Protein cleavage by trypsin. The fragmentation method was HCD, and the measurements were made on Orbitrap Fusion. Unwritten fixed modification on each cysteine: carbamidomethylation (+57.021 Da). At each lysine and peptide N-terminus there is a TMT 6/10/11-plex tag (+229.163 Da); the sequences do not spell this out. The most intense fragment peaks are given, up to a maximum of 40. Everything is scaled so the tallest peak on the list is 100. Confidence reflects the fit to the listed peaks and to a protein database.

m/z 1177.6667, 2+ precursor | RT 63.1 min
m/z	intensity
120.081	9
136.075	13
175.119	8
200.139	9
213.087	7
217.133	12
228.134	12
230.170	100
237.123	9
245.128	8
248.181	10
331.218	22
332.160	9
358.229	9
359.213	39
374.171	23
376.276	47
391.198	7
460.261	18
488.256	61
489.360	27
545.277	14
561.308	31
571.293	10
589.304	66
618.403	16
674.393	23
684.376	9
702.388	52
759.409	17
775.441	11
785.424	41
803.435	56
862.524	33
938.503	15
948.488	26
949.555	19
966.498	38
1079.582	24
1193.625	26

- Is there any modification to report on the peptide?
  No.

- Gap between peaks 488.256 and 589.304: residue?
  A difference of 101.048 is observed; it matches threonine (T), residue mass 101.048.

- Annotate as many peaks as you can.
  120.081 = imm(F), 136.075 = imm(Y), 200.139 = internal LN-CO, 217.133 = internal PF-CO, 228.134 = internal LN, 230.170 = whole tag, 245.128 = internal PF, 331.218 = a1, 332.160 = internal SPF, 359.213 = b1, 374.171 = internal PFE, 376.276 = y1, 391.198 = internal YLN, 460.261 = a2, 488.256 = b2, 489.360 = y2, 561.308 = a3, 571.293 = b3-H2O, 589.304 = b3, 618.403 = y3, 674.393 = a4, 684.376 = b4-H2O, 702.388 = b4, 775.441 = a5, 785.424 = b5-H2O, 803.435 = b5, 862.524 = y5, 938.503 = a6, 948.488 = b6-H2O, 949.555 = y6, 966.498 = b6, 1079.582 = b7, 1193.625 = b8

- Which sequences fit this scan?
  #1 EETLTYLNIVSPFELK: secure

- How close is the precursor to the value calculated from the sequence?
  theoretical_mz=1177.6666; error=+0.1 ppm.